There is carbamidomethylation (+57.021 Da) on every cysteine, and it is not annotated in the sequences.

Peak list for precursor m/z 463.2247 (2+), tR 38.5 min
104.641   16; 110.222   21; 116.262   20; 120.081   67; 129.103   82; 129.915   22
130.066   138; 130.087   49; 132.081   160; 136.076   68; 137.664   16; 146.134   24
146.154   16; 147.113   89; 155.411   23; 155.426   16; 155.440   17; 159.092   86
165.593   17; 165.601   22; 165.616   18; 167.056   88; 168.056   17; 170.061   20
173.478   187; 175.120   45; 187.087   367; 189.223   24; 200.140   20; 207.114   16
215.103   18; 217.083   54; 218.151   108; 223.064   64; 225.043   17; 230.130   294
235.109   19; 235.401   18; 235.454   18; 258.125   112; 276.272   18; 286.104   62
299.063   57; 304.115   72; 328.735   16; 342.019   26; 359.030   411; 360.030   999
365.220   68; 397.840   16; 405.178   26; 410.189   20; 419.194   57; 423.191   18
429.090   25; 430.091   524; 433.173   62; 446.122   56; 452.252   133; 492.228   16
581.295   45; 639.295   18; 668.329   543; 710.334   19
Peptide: AWSESFAK (prob. 0.99)
Modifications: none
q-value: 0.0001
Protein match: L-lactate permease (DVU_3026, Q726T0)
Residues: 402-409
Species: Nitratidesulfovibrio vulgaris
Order not shown by the fragments: A1-W2
Annotation: y6 = 668.329, a2 = 230.130, y4 = 452.252, b2 = 258.125, y2 = 218.151, y1 = 147.113, imm W = 159.092, y1-H2O = 129.103, int SES = 304.115, y3 = 365.220, imm F = 120.081, int SES-H2O = 286.104, y7-NH3++ = 419.194, y1-NH3 = 130.087, y5 = 581.295, y2-H2O = 200.140

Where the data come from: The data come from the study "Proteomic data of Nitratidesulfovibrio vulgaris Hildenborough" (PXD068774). This one is from Nitratidesulfovibrio vulgaris str. Hildenborough. Conditions of this sample: strain: Hildenborough DSM 644; material: whole cell pellet; treatment: no sulfamethoxazole; dose: 0 µM; medium: hydrogen, acetate, sulfate; time: day 31, late stationary phase; extract: tryptic digest of crude extract. Digestion: trypsin. The instrument in this experiment was Orbitrap Fusion; ions were fragmented by HCD.